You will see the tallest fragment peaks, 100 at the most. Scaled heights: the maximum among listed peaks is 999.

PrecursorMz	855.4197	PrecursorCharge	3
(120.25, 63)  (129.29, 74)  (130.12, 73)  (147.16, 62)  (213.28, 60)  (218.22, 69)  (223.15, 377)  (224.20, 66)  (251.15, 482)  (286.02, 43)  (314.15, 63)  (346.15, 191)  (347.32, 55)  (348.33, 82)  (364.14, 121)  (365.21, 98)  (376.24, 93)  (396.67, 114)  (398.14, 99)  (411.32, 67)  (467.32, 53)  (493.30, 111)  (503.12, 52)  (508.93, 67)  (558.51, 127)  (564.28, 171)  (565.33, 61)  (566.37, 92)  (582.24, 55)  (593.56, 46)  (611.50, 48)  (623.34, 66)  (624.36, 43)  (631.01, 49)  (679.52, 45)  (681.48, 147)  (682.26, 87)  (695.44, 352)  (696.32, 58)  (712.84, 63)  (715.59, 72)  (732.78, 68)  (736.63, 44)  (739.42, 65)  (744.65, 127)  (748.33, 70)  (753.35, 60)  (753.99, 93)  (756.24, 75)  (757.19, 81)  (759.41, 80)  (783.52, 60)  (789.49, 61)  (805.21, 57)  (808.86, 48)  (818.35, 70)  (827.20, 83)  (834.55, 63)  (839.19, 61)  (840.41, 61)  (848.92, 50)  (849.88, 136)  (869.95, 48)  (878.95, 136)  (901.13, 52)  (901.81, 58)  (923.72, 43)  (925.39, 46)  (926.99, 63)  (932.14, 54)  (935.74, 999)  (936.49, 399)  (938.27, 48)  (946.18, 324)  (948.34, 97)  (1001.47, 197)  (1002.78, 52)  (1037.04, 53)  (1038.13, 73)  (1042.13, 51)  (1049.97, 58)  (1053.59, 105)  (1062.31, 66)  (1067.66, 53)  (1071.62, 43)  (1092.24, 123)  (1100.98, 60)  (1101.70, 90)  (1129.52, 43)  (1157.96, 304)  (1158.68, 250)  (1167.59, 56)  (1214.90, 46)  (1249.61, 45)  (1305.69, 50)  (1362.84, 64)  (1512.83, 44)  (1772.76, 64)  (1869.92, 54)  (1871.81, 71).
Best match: HLLEAMPPWQGGGHMIEDVTFAK
Estimated confidence: very strong
Runners-up: none
Modified residues: none | Chemical formula: C116H174N30O32S2 | Share of listed intensity explained: 43% | Bonds covered: 13 of 22 | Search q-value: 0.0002 | Residues whose order the peaks leave open: H1-L2, P8-Q10, G12-H14, M15-V19
Marked peaks:
y1: 147.16
y2: 218.22
a2: 223.15
b2: 251.15
b3-18: 346.15
b6^2+: 348.33
b3: 364.14
y3: 365.21
b7^2+: 396.67
b4: 493.30
b5: 564.28
b11^2+: 631.01
y13^2+: 681.48
b6: 695.44
b6 isotope: 696.32
y17^2+: 935.74
y18^2+: 1001.47
b19^2+: 1049.97
y9: 1053.59
y20-18^2+ or b20-17^2+: 1092.24
y21^2+: 1157.96
y16: 1772.76
y17: 1869.92

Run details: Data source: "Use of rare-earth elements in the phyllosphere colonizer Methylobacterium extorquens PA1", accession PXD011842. Sample source (organism): Methylorubrum extorquens PA1. Sample conditions: strain: PA1; material: bacterial cells. The peptides come from proteins digested with trypsin. Precursors were fragmented using HCD; instrument: Orbitrap Fusion. Fragment tolerance: 0.5 m/z.